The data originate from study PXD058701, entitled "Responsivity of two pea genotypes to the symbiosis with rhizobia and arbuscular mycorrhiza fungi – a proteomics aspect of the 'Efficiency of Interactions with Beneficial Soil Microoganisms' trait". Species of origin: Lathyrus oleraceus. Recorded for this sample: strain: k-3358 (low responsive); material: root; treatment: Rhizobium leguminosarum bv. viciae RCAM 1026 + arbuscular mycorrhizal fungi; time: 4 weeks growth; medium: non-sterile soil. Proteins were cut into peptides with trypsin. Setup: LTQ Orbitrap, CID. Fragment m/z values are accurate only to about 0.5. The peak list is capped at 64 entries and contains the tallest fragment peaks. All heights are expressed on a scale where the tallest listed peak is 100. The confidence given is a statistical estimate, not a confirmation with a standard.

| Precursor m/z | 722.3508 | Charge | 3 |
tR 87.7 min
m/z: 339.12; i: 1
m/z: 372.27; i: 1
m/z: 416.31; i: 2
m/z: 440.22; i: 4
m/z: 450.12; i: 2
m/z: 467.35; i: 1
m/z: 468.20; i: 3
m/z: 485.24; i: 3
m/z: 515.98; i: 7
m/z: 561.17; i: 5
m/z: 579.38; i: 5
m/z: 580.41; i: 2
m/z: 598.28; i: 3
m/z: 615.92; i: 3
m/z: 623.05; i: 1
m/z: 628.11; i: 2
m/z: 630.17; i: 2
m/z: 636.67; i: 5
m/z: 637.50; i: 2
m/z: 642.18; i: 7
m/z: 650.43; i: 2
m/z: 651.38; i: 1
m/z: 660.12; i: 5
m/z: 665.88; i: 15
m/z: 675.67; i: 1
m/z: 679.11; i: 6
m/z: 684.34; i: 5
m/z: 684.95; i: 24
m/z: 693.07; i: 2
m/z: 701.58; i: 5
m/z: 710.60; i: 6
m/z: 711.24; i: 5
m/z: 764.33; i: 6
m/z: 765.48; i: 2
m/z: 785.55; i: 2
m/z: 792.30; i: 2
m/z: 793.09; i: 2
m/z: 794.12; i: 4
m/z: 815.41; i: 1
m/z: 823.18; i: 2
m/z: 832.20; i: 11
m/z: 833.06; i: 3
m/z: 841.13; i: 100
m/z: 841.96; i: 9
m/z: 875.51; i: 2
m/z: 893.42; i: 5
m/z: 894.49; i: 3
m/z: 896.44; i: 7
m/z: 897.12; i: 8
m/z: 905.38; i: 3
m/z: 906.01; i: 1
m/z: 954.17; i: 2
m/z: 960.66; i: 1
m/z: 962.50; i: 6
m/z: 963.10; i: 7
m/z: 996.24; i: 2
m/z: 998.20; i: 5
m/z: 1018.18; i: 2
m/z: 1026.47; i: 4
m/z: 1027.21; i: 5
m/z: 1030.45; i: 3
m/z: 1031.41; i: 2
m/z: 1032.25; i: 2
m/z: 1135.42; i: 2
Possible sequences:
  IGANEPSEHSIHENAYGLAR | confident
Elemental formula: C92H141N29O32; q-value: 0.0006
Matched peaks: y4 = 416.31, b5 = 485.24, y5 = 579.38, y5 13C = 580.41, y11++ = 615.92, y6 = 650.43, y18+++ = 665.88, y12++ = 684.34, y7 = 764.33, y7 13C = 765.48, y15-H2O++ or y15-NH3++ = 832.20, y15++ = 841.13, y8 = 893.42, y8 13C = 894.49, y16++ = 905.38, y17++ = 962.50, y18++ = 998.20, y19++ = 1026.47, y9 = 1030.45, y9 13C = 1031.41